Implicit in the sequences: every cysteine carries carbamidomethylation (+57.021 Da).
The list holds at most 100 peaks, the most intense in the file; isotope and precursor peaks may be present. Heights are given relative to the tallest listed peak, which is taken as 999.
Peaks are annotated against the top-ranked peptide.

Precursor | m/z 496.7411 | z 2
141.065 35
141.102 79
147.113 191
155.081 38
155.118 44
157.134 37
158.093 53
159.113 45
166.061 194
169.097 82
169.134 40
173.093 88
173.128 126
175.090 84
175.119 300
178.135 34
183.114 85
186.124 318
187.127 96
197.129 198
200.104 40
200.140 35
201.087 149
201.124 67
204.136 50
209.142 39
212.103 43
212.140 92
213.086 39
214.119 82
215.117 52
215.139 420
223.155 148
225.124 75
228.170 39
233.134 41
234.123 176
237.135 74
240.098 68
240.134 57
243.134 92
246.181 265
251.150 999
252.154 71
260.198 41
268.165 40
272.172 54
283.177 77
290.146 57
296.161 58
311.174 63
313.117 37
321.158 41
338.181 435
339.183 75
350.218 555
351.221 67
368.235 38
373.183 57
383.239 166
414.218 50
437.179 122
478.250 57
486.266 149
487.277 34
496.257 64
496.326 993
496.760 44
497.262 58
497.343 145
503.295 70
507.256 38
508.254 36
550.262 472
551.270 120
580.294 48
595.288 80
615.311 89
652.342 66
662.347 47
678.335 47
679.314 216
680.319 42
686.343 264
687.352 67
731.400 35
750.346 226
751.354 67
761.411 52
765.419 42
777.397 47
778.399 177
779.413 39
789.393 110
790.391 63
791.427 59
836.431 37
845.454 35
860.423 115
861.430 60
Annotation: 175.12 = y1+, 290.15 = y2+, 437.18 = y3+, 550.26 = y4+, 679.31 = y5+, 750.35 = y6+, 243.13 = b2+, 158.09 = y1-NH3+, 373.18 = y3-CH4SO+, 486.27 = y4-CH4SO+, 615.31 = y5-CH4SO+, 686.34 = y6-CH4SO+, 225.12 = b2-H2O+, 296.16 = b3-H2O+, 215.14 = a2+, 551.27 = y4+ isotope, 680.32 = y5+ isotope, 687.35 = y6-CH4SO+ isotope, 751.35 = y6+ isotope
Candidate: ELAELM[+15.9949]DR
ID confidence: 0.99
Modifications: oxidation on M6
Elemental formula: C40H69N11O16S
Calculated mass: 991.4644 Da
Error: +3.2 ppm
Explained intensity: 25%
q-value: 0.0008
Measured neutral mass: 991.468 Da

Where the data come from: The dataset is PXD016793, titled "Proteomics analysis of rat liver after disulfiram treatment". The sample material stems from Rattus norvegicus. Sample conditions: strain: Sprague-Dawley; material: liver; treatment: none (standard diet alone); dose: 0 mg/kg body weight; medium: standard diet; time: 12 weeks. Proteolysis: trypsin. Data were collected with HCD fragmentation on Q Exactive.